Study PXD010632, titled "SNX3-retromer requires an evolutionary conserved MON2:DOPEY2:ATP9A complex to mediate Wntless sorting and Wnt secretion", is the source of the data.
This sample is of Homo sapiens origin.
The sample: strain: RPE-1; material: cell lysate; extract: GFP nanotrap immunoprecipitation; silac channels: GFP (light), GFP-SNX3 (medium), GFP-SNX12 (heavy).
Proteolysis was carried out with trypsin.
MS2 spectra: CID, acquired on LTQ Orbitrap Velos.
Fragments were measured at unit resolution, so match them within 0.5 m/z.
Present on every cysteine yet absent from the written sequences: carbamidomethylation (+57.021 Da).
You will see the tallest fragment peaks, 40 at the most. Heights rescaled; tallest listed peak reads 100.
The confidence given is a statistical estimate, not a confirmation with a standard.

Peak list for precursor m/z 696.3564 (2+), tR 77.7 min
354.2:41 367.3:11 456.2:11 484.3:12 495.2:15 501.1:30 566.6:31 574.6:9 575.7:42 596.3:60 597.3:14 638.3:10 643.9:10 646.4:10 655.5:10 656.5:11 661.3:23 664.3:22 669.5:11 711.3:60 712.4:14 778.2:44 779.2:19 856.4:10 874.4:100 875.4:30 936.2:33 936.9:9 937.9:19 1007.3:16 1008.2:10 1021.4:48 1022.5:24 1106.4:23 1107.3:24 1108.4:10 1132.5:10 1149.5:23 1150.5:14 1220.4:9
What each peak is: 367.3 -> y3; 495.2 -> y4; 501.1 -> b4-NH3; 575.7 -> y9++; 596.3 -> y5; 597.3 -> y5 M+1; 711.3 -> y6; 712.4 -> y6 M+1; 778.2 -> b6-H2O; 874.4 -> y7; 875.4 -> y7 M+1; 1007.3 -> b8-H2O; 1008.2 -> b8-H2O M+1; 1021.4 -> y8; 1022.5 -> y8 M+1; 1106.4 -> b9-H2O; 1107.3 -> b9-NH3; 1108.4 -> b9-NH3 M+1; 1132.5 -> y9-NH3; 1149.5 -> y9; 1150.5 -> y9 M+1
Peptide: QNQFYDTQVIK[Label:13C(6)15N(2)]
Certainty: almost certain
PTMs: a heavy SILAC label on K11
Formula: C56[13C]6H94N14[15N]2O20
Calculated mass: 1390.6972 Da
Mass error: +0.7 ppm
Matched intensity: 67%
Backbone bonds with an ion: 7 of 10
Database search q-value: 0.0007
Protein match: Heterogeneous nuclear ribonucleoprotein U-like protein 1 (HNRNPUL1, Q9BUJ2)
Protein's organism: Homo sapiens
Precursor neutral mass: 1390.698 Da
Residues whose order the peaks leave open: Q1-N2, V9-K11